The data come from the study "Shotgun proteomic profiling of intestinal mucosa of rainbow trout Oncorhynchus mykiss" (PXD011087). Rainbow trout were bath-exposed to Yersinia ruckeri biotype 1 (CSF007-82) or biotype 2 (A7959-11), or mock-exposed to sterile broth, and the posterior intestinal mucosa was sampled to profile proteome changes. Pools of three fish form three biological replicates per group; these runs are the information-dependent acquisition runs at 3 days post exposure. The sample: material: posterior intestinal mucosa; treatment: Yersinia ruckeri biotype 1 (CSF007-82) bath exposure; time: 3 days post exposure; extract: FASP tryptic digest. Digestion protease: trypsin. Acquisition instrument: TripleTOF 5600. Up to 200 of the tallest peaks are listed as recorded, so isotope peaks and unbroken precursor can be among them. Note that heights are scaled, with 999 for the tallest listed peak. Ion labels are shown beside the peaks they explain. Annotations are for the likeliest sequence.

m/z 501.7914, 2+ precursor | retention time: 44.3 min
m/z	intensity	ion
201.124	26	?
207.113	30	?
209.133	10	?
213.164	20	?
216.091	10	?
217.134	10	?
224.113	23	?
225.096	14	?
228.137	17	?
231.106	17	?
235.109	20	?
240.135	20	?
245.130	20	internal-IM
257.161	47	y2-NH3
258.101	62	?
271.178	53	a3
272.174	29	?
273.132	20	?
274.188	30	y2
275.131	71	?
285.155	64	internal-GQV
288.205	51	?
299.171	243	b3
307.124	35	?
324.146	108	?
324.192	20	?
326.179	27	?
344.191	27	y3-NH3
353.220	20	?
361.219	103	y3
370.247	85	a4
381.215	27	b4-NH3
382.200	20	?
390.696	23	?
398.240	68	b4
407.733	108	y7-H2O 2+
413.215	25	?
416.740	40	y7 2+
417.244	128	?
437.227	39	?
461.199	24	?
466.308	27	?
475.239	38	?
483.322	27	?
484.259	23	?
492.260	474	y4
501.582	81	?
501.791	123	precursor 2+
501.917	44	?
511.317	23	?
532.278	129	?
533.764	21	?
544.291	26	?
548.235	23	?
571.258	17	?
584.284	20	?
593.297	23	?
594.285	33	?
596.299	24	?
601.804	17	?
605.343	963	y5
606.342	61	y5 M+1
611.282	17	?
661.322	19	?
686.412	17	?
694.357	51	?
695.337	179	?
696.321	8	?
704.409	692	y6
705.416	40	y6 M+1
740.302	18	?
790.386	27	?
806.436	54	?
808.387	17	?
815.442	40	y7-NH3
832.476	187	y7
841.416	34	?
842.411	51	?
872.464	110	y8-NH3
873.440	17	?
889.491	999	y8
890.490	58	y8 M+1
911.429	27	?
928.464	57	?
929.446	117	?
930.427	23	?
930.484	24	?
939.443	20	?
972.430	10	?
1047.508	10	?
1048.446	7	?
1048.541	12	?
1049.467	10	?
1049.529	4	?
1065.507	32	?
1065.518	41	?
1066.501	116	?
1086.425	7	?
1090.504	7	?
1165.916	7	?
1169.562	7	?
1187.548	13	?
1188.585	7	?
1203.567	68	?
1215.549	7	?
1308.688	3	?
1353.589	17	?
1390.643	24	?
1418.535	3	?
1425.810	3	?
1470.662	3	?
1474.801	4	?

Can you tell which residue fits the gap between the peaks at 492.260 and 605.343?
The match is leucine or isoleucine (L/I): gap 113.083, residue mass 113.084.

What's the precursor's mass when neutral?
Subtract 1.00728 from the m/z and multiply the result by 2: 1001.568 Da.

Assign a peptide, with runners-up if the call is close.
- IGQVIMSVR: confident

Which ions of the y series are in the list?
y2, y3, y4, y5, y6, y7 and y8.